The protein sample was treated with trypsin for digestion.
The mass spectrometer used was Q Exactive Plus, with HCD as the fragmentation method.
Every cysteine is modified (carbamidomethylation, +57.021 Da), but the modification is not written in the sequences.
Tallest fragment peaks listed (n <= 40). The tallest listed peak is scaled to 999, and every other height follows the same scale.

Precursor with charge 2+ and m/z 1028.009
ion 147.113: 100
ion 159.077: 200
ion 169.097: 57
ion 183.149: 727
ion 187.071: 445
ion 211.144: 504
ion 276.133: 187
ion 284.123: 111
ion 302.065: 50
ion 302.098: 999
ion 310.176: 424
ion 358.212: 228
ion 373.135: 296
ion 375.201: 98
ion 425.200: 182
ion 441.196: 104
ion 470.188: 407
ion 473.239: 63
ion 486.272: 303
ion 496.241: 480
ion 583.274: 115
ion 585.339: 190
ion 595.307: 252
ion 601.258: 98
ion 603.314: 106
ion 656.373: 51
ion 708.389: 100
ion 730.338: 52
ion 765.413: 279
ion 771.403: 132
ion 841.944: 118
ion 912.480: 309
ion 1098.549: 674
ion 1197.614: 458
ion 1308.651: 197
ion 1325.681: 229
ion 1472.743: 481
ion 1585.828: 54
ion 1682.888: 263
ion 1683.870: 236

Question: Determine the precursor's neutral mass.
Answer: 2054.003 Da = 2 × (m/z − 1.00728).

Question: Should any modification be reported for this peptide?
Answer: No modifications to list.

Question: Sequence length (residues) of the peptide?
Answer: Residue count: 19.

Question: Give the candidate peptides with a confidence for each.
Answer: DADAPIFQVADFGLVADYK
Reliability: 99%

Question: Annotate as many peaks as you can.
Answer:
m/z 147.113: y1
m/z 310.176: y2
m/z 425.200: y3
m/z 496.241: y4
m/z 595.307: y5
m/z 708.389: y6
m/z 765.413: y7
m/z 912.480: y8
m/z 1098.549: y10
m/z 1197.614: y11
m/z 1325.681: y12
m/z 1472.743: y13
m/z 1585.828: y14
m/z 1682.888: y15
m/z 841.944: y15^2+
m/z 187.071: b2
m/z 302.098: b3
m/z 373.135: b4
m/z 470.188: b5
m/z 583.274: b6
m/z 730.338: b7
m/z 1308.651: y12-NH3
m/z 159.077: a2
m/z 169.097: int(AP)
m/z 183.149: int(PI-CO)
m/z 211.144: int(PI)
m/z 276.133: int(FQ)
m/z 284.123: int(DAP)
m/z 358.212: int(PIF)
m/z 375.201: int(FQV)
m/z 486.272: int(PIFQ)
m/z 585.339: int(PIFQV)
m/z 656.373: int(PIFQVA)

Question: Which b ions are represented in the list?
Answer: b2, b3, b4, b5, b6 and b7.

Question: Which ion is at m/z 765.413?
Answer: The ion y7 gives the peak at m/z 765.413; it corresponds to the last 7 residues (GLVADYK), charge 1+.

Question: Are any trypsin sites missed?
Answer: None were missed.

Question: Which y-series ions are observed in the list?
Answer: y1, y2, y3, y4, y5, y6, y7, y8, y10, y11, y12, y13, y14 and y15.